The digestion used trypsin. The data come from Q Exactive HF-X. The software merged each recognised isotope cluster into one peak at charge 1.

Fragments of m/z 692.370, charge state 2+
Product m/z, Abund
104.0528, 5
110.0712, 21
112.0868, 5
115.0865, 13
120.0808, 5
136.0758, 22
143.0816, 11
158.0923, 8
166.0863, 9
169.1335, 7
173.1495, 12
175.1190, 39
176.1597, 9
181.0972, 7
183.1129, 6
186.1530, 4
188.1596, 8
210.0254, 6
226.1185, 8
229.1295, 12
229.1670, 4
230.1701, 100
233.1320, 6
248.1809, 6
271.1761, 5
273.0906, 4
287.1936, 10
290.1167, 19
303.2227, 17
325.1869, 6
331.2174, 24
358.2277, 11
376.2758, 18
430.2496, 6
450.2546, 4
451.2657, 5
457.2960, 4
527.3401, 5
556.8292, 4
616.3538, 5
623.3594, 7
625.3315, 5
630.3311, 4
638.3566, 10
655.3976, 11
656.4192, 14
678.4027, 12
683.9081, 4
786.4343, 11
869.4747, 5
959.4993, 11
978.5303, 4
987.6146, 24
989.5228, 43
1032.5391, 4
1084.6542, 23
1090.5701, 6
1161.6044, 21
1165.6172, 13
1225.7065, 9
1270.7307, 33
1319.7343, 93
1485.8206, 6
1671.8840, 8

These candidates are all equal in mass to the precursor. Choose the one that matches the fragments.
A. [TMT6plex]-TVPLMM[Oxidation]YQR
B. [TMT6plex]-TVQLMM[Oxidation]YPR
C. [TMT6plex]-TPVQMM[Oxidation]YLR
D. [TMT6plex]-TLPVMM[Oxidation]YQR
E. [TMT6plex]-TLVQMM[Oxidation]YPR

[TMT6plex]-TPVQMM[Oxidation]YLR, choice C. Matching the b and y ions to the spectrum gives 3 for A, 2 for B, 6 for C, 2 for D and 2 for E.

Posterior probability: 90%
Also possible: [TMT6plex]-TPVQM[Oxidation]MYLR (prob. 10%)
Assigned peaks under the best match:
ion	m/z
imm M	104.0528
imm R-NH3	112.0868
imm Y	136.0758
y1-NH3	158.0923
y1	175.1190
cleaved tag	230.1701
y2-NH3	271.1761
a1	303.2227
b1	331.2174
y3	451.2657
b3	527.3401
b4	655.3976
b5	786.4343
b6-CH4SO	869.4747
y8-CH4SO	989.5228
b7-CH4SO	1032.5391